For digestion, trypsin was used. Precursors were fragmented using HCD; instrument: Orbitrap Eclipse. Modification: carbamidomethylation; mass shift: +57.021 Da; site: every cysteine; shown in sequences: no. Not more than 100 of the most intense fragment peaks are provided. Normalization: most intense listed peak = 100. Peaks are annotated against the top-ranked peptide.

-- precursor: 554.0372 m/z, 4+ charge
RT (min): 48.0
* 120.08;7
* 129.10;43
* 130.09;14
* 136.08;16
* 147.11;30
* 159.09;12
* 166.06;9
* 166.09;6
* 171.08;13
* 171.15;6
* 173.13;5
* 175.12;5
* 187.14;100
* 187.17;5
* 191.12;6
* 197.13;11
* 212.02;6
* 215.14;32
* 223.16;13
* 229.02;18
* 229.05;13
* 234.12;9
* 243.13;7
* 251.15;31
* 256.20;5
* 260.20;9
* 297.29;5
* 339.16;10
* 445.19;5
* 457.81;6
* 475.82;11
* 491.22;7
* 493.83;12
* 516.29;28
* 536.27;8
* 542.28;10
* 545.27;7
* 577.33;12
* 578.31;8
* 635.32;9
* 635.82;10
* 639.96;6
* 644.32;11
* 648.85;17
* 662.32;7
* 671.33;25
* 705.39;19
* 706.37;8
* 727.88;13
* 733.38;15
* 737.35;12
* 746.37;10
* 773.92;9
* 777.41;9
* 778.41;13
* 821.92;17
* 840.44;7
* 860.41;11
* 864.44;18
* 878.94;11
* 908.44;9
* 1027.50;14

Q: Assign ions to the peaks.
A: y1-H2O 129.10 | y1-NH3 130.09 | imm. Y 136.08 | y1 147.11 | a2 187.14 | b2-H2O 197.13 | b2 215.14 | int. IE 243.13 | y5 577.33 | y10^2+ 578.31 | y11^2+ 635.82 | y12-H2O^2+ 662.32 | y12^2+ 671.33 | y6 706.37 | y13^2+ 727.88 | y7 777.41 | y14^2+ 778.41 | y15^2+ 821.92 | y8 864.44 | y16^2+ 878.94 | y9 1027.50

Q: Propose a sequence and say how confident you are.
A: TIELNSTIADKYSAESSQKK - high, 99%

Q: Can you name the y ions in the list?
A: y1, y5, y6, y7, y8, y9, y10, y11, y12, y13, y14, y15 and y16.

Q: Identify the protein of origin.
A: Protein piccolo (PCLO, Q9Y6V0), residues 1669 to 1688.

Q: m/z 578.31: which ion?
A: Identity of m/z 578.31: y10^2+ - the last 10 residues (KYSAESSQKK), charge 2+.

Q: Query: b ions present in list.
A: b2.